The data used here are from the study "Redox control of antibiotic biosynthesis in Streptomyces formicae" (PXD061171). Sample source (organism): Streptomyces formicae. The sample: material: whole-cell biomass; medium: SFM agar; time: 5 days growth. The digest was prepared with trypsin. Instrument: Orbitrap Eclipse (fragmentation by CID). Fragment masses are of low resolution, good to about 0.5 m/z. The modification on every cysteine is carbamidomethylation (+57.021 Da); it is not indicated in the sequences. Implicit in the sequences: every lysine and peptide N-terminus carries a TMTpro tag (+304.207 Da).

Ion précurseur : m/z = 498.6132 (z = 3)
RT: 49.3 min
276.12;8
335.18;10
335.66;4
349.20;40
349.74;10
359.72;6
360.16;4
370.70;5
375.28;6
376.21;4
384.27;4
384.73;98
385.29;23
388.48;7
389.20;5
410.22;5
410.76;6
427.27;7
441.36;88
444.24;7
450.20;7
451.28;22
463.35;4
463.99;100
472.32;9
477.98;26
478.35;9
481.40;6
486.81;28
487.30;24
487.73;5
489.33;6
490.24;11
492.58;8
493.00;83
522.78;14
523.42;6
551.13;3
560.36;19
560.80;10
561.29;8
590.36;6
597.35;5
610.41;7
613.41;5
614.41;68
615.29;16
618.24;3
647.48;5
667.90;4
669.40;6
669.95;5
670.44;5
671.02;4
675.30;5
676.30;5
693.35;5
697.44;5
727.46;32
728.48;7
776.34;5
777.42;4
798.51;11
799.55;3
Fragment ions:
mz,ion
360.16,y3
489.33,y4
590.36,y5
776.34,y7
493.00,precursor-H2O+++
Ranking:
1) QSVVSVTEQGR [0.90]
Modifications: only the fixed ones
Calculated mass: 1492.8170 Da
Error: +0.5 ppm
Matched intensity: 11%
Cleavages seen: 4 of 10
From protein: Transcriptional regulator, MarR family (KY5_0342c, A0A291Q0U7)
Neutral mass: 1492.818 Da
Residues the ladder does not order: Q1-V4, S5-V6, Q9-R11